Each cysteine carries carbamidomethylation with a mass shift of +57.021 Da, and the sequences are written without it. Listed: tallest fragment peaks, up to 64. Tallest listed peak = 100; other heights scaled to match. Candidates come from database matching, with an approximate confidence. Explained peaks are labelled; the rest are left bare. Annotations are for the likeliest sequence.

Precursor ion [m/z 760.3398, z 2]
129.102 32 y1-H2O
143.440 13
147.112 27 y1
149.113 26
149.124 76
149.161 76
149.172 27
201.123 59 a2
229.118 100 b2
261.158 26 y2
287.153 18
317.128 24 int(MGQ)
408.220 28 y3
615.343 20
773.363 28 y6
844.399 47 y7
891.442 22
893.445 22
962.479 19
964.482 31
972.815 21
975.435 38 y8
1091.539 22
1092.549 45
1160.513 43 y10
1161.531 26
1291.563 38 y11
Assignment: VEMGQMASMFFNK [0.99]
Chemical formula: C66H102N16O19S3
Intensity explained: 51%
Cleavages seen: 8 of 12
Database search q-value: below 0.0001
From protein: Transmembrane protein 104 (TMEM104, Q8NE00)
Residues: 130-142
Order not fixed by the main ion series: V1-E2, G4-Q5, S8-F10

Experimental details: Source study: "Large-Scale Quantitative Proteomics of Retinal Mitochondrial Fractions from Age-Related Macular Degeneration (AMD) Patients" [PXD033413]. Origin (species): Homo sapiens. The sample: material: retinal pigment epithelium, organelle-enriched fraction; clinical group: early AMD (Minnesota Grading System stage 2). enzyme=trypsin. Data acquired on Orbitrap Fusion Lumos.